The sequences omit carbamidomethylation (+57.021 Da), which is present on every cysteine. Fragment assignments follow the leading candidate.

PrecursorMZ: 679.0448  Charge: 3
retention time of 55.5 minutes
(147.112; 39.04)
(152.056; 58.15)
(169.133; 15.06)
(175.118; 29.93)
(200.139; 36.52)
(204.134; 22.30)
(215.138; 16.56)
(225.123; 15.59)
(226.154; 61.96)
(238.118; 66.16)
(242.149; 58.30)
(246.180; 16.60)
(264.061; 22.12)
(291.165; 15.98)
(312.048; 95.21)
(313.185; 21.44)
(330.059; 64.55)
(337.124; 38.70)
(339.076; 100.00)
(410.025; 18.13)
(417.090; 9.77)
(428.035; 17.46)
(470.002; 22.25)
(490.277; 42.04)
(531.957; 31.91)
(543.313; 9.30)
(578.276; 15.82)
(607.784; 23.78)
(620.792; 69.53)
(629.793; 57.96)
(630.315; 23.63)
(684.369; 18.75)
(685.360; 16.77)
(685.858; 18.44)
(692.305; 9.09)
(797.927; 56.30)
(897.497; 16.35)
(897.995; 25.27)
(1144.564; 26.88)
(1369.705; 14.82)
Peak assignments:
ion	m/z
y1	147.11
y2	204.13
y3	291.17
y6	578.28
y11	1144.56
y13	1369.71
y13²⁺	685.36
y15²⁺	797.93
y17²⁺	897.50
b2	242.15
b3	313.19
b2-NH3	225.12
y13²⁺ iso1	685.86
y17²⁺ iso1	898.00
Candidate: IQAKPKPKPNQNLSEASGK 0.90
Mods: none | Error: -4.7 ppm | Matched intensity: 27% | Bond coverage: 9 of 18 | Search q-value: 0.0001

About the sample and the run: The study's record names Macaca mulatta and Rattus norvegicus. Cleaved with trypsin. Tandem mass spectra were obtained on Q Exactive.